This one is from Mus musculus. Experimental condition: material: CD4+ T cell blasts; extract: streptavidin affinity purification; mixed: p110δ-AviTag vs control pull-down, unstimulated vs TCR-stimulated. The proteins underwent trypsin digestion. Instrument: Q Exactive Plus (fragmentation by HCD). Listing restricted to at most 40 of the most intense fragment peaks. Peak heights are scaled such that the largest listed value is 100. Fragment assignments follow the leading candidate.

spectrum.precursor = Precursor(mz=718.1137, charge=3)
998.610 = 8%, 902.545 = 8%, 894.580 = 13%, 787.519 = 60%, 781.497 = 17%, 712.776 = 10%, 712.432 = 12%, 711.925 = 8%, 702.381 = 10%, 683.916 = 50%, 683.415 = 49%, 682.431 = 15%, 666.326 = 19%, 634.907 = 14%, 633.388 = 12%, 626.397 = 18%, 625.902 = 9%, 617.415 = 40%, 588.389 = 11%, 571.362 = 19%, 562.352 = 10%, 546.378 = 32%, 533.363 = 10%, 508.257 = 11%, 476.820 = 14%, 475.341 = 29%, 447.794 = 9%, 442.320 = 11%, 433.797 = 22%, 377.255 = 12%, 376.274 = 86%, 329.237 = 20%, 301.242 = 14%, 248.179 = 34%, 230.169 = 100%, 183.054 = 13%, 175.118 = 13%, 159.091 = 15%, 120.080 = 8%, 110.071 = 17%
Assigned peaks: no ion series assigned
ID: unassigned